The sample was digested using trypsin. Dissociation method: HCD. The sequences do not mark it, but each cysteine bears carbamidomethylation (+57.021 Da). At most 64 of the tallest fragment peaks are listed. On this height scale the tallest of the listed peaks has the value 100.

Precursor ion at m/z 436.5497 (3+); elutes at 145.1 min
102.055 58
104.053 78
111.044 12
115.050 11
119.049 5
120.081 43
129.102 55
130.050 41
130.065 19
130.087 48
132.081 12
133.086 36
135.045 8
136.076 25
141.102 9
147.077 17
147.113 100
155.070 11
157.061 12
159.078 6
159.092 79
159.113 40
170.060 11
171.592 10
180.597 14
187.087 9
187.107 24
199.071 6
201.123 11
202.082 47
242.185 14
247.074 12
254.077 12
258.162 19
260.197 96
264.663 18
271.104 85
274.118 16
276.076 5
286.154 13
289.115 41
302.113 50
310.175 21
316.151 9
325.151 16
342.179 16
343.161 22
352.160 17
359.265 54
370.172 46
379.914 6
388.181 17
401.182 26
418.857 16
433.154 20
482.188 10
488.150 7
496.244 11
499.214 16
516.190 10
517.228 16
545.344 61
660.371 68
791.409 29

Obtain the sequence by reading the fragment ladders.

The precursor, m/z 436.5497 with charge state 3+, has neutral mass 1306.627 Da.

y ladder as read from the C-terminus, with water plus a proton (19.018) as the base:
y1 147.113: +128.095 = K
y2 260.197: +113.084 = L/I
y3 359.265: +99.068 = V
y4 545.344: +186.079 = W
y5 660.371: +115.027 = D
y6 791.409: +131.038 = M
Subtracting the last y ion from MH+: 516.23 = a gap that this step does not resolve

b-ion series, N-terminus onward, starting at 1.007 (a proton):
b2 202.082: +201.075 = a gap that may be N + S (this step gives no order)
b3 289.115: +87.033 = S
b4 388.181: +99.066 = V
b5 517.228: +129.047 = E

That gives <201.075>SVEMDWVLK; these steps do not settle the rest. L stands for leucine or isoleucine, which have the same mass.

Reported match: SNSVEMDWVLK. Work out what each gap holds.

SN accounts for the 201.075 gap (calc. 201.075).
The whole peptide comes to 1306.623 Da, against 1306.627 measured.

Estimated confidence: 0.99
Assigned peaks:
102.06	immonium E
104.05	immonium M
129.10	y1-H2O
130.09	y1-NH3
147.11	y1
159.09	immonium W
159.11	SV-CO internal
187.11	SV internal
202.08	b2
242.19	y2-H2O
247.07	MD internal
258.16	WV-CO internal
260.20	y2
264.66	y4-NH3++
271.10	b3-H2O
274.12	DW-CO internal
286.15	WV internal
289.12	b3
302.11	DW internal
316.15	SVE internal
359.27	y3
370.17	b4-H2O
388.18	b4
401.18	DWV internal
433.15	MDW internal
499.21	b5-H2O
517.23	b5
545.34	y4
660.37	y5
791.41	y6